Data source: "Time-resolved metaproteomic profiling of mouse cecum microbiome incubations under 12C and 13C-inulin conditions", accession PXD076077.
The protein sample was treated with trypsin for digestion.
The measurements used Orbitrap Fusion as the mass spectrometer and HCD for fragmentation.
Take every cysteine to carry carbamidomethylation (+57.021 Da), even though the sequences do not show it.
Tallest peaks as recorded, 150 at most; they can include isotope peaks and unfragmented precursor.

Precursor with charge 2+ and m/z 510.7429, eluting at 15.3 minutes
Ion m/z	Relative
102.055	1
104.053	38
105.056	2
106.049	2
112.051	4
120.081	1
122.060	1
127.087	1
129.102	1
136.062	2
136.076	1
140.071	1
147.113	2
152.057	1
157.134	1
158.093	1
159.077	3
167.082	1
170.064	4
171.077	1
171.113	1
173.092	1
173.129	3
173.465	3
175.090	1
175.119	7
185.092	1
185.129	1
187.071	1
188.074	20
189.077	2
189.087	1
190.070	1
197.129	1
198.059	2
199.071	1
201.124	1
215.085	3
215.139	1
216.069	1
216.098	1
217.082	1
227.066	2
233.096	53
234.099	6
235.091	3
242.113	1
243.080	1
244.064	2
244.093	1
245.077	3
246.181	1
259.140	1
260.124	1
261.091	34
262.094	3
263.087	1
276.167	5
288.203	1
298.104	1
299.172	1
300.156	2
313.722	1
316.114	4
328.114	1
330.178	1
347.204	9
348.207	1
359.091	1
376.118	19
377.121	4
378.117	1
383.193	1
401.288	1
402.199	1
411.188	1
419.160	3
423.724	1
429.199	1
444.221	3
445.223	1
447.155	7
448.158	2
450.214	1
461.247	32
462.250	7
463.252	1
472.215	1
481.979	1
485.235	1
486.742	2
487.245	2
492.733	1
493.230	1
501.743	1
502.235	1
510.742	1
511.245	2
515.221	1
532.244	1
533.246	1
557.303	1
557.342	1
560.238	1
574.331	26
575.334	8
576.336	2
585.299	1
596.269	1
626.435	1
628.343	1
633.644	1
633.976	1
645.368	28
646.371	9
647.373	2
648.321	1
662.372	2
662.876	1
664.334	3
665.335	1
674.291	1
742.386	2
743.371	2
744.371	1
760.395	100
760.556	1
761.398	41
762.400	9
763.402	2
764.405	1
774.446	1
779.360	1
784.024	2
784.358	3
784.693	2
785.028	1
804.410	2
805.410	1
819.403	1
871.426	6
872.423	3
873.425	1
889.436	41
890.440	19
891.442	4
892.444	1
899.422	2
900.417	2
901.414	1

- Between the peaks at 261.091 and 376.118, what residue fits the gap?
  Subtraction gives 115.027, which matches the residue mass of aspartate (D) (115.027).

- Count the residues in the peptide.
  9 residues in total.

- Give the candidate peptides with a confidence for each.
  * MEDALNATR (confident)

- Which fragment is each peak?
  y1 (175.12); y2 (276.17); y3 (347.20); y4 (461.25); y5 (574.33); y6 (645.37); y7 (760.40); y8 (889.44); b2 (261.09); b3 (376.12); b4 (447.16); b5 (560.24); y1-NH3 (158.09); y2-NH3 (259.14); y3-NH3 (330.18); y4-NH3 (444.22); y5-NH3 (557.30); y6-NH3 (628.34); y7-H2O (742.39); y7-NH3 (743.37); y8-H2O (871.43); b2-H2O (243.08); a2 (233.10); a4 (419.16); a5 (532.24); p-NH3++ (502.24); p++ (510.74); internal AL-CO (157.13); internal DA-CO (159.08); internal AT (173.09); internal AL (185.13); internal DA (187.07); internal ED-CO (217.08); internal ED-H2O (227.07); internal ED (245.08); internal EDA-H2O (298.10); internal ALN (299.17); internal DAL (300.16); internal EDA (316.11); internal EDAL (429.20); imm E (102.06); imm M (104.05); imm M 13C (105.06); a2 13C (234.10); b2 13C (262.09); y3 13C (348.21); b3 13C (377.12); y4-NH3 13C (445.22); b4 13C (448.16); y4 13C (462.25); y4 13C2 (463.25); p++ 13C (511.25); a5 13C (533.25); y5 13C (575.33); y5 13C2 (576.34); y6 13C (646.37); y6 13C2 (647.37); y7-NH3 13C (744.37); y7 13C (761.40); y7 13C2 (762.40); y7 13C3 (763.40); y8-H2O 13C (872.42); y8-H2O 13C2 (873.43); y8 13C (890.44); y8 13C2 (891.44); y8 13C3 (892.44)